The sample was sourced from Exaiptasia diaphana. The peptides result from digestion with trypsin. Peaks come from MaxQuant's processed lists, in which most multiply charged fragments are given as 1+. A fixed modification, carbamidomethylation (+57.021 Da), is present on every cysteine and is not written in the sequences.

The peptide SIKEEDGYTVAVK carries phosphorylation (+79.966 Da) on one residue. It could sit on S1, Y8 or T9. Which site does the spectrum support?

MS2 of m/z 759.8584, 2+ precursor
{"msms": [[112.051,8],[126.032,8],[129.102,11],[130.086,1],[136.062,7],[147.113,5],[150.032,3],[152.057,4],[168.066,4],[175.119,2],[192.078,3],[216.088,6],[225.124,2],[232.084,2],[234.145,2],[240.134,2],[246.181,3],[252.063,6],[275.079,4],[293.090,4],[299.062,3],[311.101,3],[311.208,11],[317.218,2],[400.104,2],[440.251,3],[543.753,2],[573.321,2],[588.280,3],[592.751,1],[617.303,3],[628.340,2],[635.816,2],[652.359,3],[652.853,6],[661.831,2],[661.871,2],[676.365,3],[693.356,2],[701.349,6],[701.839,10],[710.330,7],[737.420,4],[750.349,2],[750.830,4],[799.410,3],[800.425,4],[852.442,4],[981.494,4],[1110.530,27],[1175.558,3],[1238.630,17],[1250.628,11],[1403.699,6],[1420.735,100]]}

The ions y7 at 737.420, y10 at 1110.530 and y11 at 1238.630 fit S1 and not Y8. Placement on S1 fits y7 at 737.420, y10 at 1110.530 and y11 at 1238.630; placement on T9 does not. So it is S1: S[+79.9663]IKEEDGYTVAVK.

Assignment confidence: near certain
Assignments:
1110.530,y10
1238.630,y11
311.208,b3-H3PO4
129.102,y1-H2O
147.113,y1
737.420,y7
852.442,y8
981.494,y9
676.365,y12^2+
1175.558,b11-H3PO4
440.251,b4-H3PO4
588.280,b11-H3PO4^2+
246.181,y2
317.218,y3
592.751,b10-H2O^2+
130.086,y1-NH3